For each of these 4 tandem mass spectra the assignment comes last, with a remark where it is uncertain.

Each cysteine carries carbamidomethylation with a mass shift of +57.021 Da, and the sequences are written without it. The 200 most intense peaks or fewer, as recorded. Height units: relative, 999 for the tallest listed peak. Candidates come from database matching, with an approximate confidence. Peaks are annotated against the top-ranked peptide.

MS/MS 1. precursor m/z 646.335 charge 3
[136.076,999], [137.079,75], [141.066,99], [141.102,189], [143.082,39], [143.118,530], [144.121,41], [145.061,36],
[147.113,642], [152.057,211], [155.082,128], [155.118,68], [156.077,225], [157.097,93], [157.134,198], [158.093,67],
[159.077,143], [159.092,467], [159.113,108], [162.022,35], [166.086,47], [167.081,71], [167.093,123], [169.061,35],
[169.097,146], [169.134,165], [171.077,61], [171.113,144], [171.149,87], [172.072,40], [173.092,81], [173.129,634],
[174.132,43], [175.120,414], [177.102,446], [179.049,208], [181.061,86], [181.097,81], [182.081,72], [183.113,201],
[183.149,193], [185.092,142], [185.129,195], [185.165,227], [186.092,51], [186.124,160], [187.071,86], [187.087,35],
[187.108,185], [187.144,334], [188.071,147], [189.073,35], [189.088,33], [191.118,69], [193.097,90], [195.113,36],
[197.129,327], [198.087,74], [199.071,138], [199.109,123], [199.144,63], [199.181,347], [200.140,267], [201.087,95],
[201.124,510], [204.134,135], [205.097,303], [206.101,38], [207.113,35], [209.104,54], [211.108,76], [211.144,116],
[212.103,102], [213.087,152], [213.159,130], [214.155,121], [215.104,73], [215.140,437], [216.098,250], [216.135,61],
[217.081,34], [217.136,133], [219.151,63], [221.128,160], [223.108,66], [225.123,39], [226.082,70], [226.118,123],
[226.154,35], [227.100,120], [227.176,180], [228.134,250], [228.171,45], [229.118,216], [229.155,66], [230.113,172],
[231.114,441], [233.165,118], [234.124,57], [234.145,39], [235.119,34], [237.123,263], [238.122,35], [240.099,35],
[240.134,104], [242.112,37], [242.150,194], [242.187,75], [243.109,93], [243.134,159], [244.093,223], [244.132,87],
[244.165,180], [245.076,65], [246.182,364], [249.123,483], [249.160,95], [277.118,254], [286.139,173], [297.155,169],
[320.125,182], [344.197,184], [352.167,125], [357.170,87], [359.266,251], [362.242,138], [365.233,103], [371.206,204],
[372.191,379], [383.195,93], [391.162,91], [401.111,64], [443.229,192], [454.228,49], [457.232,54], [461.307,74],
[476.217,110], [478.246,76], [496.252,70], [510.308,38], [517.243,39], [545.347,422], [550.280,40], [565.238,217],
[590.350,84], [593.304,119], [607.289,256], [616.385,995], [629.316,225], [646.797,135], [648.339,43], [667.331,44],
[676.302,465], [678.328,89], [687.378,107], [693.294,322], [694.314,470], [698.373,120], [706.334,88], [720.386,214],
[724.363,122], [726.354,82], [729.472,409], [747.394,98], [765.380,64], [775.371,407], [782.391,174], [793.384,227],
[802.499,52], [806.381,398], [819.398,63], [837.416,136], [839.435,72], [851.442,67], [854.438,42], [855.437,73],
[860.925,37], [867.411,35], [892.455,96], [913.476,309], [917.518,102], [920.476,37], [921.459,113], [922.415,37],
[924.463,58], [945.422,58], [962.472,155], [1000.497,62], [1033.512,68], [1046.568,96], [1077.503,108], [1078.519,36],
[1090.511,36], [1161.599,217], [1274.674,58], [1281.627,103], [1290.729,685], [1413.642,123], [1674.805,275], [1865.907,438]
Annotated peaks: no ion series assigned
Call: no peptide assigned

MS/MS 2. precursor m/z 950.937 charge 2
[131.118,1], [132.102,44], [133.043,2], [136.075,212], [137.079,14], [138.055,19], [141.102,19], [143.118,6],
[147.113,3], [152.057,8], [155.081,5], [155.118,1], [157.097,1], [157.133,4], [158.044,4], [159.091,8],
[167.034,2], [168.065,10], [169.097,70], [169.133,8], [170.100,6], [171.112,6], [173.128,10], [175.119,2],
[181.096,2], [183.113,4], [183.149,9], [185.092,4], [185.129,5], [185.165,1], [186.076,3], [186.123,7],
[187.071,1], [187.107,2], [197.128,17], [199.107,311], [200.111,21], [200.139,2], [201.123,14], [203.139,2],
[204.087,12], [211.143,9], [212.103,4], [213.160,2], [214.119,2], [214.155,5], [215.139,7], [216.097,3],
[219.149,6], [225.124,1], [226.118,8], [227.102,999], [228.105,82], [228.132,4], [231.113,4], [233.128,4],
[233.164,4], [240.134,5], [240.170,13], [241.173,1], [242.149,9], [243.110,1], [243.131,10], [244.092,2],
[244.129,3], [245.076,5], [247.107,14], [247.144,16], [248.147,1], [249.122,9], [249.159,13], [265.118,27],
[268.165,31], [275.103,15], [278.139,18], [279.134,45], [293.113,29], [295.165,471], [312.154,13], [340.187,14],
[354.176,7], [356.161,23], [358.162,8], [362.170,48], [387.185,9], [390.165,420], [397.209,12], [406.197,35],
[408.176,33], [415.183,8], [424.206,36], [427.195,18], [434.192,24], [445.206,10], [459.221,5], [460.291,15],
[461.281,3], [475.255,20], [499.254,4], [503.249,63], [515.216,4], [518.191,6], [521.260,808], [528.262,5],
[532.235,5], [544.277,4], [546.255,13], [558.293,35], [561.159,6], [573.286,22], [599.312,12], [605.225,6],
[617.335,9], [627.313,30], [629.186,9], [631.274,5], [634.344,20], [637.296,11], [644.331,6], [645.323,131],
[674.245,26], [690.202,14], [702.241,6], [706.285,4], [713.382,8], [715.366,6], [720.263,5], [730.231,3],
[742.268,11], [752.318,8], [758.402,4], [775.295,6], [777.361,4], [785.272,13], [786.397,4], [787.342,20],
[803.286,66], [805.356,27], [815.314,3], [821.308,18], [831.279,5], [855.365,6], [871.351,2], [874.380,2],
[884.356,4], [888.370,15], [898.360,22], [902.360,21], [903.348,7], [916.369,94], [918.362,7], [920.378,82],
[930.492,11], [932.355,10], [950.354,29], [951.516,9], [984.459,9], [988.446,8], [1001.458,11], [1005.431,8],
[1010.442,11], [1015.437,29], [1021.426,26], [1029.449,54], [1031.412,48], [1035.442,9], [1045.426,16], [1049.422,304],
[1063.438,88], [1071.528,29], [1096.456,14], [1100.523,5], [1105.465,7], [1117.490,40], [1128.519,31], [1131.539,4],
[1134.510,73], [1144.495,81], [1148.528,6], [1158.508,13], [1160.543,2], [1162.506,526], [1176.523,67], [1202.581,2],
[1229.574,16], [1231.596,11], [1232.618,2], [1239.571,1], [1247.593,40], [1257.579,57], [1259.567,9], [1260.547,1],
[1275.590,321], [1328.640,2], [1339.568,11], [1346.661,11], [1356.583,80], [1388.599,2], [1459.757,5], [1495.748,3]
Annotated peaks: no ion series assigned
Call: no confident match

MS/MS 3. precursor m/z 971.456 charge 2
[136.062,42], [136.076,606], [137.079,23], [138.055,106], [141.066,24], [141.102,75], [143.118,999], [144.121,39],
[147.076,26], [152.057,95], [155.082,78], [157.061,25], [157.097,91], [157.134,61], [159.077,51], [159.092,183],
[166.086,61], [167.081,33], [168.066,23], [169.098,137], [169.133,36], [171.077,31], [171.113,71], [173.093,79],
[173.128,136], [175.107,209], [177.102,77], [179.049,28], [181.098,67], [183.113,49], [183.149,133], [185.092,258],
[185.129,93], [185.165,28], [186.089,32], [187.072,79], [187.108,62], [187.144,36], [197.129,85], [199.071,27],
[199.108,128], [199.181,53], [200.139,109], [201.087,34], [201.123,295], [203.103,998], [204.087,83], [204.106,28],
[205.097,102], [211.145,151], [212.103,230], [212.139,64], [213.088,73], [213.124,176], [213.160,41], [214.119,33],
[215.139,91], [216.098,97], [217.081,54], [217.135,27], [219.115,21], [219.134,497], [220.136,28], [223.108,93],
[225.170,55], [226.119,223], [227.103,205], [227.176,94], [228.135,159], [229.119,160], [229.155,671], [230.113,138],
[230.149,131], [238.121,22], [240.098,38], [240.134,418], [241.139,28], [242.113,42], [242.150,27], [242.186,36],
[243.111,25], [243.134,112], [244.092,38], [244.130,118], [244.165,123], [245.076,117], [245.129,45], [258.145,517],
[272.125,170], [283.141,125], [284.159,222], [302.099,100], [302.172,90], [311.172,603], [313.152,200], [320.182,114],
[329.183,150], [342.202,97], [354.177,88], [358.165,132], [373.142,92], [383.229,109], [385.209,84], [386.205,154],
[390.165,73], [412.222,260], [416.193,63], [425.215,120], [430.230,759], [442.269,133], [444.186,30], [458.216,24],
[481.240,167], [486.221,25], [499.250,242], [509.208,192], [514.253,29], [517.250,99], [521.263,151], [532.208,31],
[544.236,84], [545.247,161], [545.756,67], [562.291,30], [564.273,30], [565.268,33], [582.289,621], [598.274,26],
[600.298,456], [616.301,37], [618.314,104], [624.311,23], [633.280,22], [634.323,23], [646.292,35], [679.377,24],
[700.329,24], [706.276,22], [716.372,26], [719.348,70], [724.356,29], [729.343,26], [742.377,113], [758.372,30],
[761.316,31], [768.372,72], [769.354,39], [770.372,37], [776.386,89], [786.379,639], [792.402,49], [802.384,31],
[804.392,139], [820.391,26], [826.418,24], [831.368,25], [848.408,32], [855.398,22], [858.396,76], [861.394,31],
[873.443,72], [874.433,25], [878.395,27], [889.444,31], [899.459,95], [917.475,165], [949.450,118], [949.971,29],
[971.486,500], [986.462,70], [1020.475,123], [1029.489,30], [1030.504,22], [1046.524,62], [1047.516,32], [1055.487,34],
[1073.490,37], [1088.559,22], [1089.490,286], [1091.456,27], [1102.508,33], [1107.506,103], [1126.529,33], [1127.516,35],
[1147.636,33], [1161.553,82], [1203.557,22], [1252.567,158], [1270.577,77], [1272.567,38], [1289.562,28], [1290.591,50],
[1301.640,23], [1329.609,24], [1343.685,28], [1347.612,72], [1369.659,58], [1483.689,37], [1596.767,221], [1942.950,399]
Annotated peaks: no ion series assigned
Call: not identified

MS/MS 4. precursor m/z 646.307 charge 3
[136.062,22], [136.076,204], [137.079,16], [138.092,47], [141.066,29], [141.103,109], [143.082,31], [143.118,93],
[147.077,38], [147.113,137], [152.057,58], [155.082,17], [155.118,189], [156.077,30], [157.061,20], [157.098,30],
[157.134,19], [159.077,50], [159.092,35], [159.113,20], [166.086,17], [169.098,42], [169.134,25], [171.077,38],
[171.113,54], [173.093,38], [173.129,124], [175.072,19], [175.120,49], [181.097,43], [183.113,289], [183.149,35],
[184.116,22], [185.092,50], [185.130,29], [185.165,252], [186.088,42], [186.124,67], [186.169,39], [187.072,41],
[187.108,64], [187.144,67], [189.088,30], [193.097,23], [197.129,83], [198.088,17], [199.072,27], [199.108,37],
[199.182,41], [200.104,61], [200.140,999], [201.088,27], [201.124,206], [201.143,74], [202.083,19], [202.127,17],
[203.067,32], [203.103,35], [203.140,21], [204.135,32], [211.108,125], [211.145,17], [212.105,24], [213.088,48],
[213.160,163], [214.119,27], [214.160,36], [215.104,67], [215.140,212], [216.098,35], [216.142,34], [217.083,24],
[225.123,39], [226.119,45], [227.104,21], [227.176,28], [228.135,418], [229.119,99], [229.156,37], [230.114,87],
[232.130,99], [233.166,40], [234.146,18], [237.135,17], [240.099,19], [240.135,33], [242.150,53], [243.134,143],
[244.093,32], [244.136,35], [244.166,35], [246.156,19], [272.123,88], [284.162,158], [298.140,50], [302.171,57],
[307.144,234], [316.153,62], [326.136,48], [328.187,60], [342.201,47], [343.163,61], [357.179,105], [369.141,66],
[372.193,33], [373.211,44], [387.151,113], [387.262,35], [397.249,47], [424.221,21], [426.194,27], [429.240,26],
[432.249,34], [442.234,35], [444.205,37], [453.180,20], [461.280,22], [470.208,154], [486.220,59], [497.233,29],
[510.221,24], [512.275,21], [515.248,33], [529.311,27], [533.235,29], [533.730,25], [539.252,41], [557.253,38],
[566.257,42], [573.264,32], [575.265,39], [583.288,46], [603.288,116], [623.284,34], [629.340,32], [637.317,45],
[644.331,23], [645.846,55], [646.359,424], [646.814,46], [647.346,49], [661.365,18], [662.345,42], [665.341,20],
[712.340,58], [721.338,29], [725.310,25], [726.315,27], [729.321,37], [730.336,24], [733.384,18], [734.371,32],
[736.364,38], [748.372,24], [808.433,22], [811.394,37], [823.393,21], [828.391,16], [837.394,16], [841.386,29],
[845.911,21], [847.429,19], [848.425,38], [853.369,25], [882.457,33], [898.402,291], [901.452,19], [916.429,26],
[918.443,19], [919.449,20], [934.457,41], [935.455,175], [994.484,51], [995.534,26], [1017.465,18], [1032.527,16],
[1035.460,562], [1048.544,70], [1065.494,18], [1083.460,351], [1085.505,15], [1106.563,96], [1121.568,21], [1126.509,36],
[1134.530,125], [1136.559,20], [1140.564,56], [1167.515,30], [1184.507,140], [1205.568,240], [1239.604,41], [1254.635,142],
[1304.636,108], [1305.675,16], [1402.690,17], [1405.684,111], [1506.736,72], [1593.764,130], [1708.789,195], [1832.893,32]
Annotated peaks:
a2: 200.140
y8: 1035.460
b2: 228.135
y7: 898.402
internal TV-H2O: 183.113
y10: 1205.568
y2: 307.144
internal EI-CO: 215.140
internal TV: 201.124
imm(Y): 136.076
y15: 1708.789
internal TTV-H2O: 284.162
y3: 470.208
internal EI: 243.134
y1: 147.113
y14: 1593.764
b2-NH3: 211.108
y9: 1134.530
internal TV-CO: 173.129
y10(2+): 603.288
y12: 1405.684
y11: 1304.636
internal LD: 229.119
internal VA-CO: 143.118
a2 M+1: 201.143
y13: 1506.736
internal LDS: 316.153
b3: 343.163
y5: 712.340
internal TTV: 302.171
internal VA: 171.113
internal GE-CO: 159.077
internal TT-H2O: 185.092
internal LDS-H2O: 298.140
b3-NH3: 326.136
y4: 583.288
internal TTVA: 373.211
internal GE: 187.072
internal EI-H2O: 225.123
internal ST-H2O: 171.077
internal TT: 203.103
internal EI M+1: 244.136
internal EI-CO M+1: 216.142
internal DS: 203.067
internal ST: 189.088
y6: 841.386
internal TV-H2O M+1: 184.116
y3-NH3: 453.180
internal DS-CO: 175.072
internal TV M+1: 202.127
internal VH: 237.135
imm(Y) M+1: 137.079
Call: NLDSTTVAVHGEEIYCK selected as M+1 (probable)
Share of listed intensity explained: 49%

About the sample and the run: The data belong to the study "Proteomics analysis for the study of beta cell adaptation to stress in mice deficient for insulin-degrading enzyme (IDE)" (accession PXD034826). Sample: Mus musculus. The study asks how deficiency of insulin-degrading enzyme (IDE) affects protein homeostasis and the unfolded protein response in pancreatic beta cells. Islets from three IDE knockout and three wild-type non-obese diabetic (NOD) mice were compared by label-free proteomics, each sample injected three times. Proteins were subjected to digestion with trypsin. MS instrument: timsTOF. The peak lists were processed by MaxQuant, which moves fragments of known charge to their 1+ m/z.